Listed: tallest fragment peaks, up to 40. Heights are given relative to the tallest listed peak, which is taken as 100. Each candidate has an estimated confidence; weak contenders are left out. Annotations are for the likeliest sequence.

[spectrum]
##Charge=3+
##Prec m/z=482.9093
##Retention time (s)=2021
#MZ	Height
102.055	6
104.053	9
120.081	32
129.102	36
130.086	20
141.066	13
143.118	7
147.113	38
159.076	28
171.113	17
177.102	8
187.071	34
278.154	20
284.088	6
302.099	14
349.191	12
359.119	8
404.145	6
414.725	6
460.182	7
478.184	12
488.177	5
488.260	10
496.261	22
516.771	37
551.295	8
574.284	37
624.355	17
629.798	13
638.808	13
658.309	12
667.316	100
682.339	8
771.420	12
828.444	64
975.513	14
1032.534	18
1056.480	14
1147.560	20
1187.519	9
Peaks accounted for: immonium E (102.055), immonium M (104.053), immonium F (120.081), y1-H2O (129.102), y1-NH3 (130.086), a2 (143.118), y1 (147.113), int GE-CO (159.076), b2 (171.113), int GE (187.071), y2 (278.154), int GED-H2O (284.088), int GED (302.099), y3 (349.191), int GEDG (359.119), y7++ (414.725), y8++ (488.260), y4 (496.261), y9++ (516.771), y10++ (574.284), y5 (624.355), y11-H2O++ (629.798), y11++ (638.808), y12-H2O++ (658.309), y12++ (667.316), y6 (771.420), y7 (828.444), y8 (975.513), y9 (1032.534), y10 (1147.560)
Putative peptide: IGEDGFGFKFAMK
Confidence in the match: secure, 99%
PTMs: none
Formula: C68H99N15O18S
Theoretical neutral mass: 1445.7013 Da
Share of listed intensity explained: 89%
Bond coverage: 12 of 12
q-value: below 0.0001
Protein's organism: Cellulophaga lytica
Observed mass: 1445.706 Da

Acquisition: Species listed for the study: Cellulophaga lytica and Pseudosulfitobacter pseudonitzschiae. Conditions of this sample: material: cells from agar colonies; medium: RMAR agar (1.2% agar). Digest: trypsin. Fragment spectra were generated by HCD and measured on Orbitrap Exploris 480.